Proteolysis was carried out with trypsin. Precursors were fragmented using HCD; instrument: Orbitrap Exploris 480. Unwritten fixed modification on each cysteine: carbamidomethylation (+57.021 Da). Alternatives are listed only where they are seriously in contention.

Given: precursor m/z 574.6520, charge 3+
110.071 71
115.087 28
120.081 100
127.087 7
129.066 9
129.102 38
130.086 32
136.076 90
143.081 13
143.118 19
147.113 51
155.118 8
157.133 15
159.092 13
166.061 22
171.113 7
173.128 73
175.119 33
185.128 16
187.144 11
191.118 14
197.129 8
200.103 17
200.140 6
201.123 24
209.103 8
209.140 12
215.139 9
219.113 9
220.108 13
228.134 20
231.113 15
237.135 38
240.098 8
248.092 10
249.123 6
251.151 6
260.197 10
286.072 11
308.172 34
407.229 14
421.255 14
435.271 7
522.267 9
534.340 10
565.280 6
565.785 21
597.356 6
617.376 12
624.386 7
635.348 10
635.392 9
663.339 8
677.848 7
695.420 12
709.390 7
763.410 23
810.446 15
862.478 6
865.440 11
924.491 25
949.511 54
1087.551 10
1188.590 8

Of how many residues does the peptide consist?
It has 15 residues.

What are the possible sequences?
VHAILTYNDANHLIK
Confidence: 99%
Close rivals: -

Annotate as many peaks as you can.
110.071 imm. H, 129.102 y1-H2O, 130.086 y1-NH3, 136.076 imm. Y, 147.113 y1, 187.144 y3²⁺, 209.140 a2, 237.135 b2, 260.197 y2, 308.172 b3, 421.255 b4, 435.271 int. HAIL, 534.340 b5, 617.376 b6-H2O, 624.386 y5, 635.392 b6, 695.420 y6, 810.446 y7, 924.491 y8, 1087.551 y9, 1188.590 y10

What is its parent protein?
small monomeric GTPase (DARMORV10_C08P12540.1, A0A816U0J3, Brassica napus), residues 147 to 161 (not unique: other genes encoding it, 12).

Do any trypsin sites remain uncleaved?
Zero missed sites.